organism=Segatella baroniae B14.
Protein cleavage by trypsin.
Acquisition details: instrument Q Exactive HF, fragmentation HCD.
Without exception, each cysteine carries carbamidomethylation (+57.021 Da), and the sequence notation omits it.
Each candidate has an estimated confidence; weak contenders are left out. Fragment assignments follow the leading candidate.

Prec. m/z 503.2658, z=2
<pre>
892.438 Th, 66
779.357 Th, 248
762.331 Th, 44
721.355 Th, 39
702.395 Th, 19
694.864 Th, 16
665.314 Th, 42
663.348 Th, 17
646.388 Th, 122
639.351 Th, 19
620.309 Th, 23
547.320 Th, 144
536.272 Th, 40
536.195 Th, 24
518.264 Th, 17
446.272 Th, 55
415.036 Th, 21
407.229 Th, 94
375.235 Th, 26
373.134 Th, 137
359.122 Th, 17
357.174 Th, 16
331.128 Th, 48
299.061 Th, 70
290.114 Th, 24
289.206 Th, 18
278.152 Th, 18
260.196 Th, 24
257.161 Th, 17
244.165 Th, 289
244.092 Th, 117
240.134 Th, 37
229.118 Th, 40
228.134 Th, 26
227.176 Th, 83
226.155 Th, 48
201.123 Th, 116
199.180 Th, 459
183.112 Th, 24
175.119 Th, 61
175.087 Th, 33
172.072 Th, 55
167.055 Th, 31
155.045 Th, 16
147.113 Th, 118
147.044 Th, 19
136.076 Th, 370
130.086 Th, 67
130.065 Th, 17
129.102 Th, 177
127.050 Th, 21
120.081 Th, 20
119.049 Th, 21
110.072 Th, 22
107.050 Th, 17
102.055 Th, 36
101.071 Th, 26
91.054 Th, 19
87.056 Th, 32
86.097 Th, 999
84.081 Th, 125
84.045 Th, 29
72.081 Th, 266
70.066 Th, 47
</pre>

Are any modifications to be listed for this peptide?
No, none to report.

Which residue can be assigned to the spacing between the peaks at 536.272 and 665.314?
The two peaks differ by 129.042; this matches glutamate (E), residue mass 129.043.

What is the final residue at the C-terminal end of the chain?
K, lysine.

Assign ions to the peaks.
y1 +K 147.113
y2 +P 244.165
y3 +Y 407.229
y4 +E 536.272
y5 +E 665.314
y6 +N 779.357
y7 +L 892.438
b2 +LL 227.176
y1-H2O 129.102
y1-NH3 130.086
y2-H2O 226.155
y4-H2O 518.264
y6-NH3 762.331
a2 199.180
LN internal 228.134
NE internal 244.092
LNE internal 357.174
NEE internal 373.134
NEEY internal 536.195
imm. P 70.066
imm. E-H2O 84.045
imm. K-NH3 84.081
imm. L/I 86.097
imm. N 87.056
imm. E 102.055
imm. Y 136.076

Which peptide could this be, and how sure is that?
1. LLNEEYPK (prob. 99%)

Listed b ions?
b2.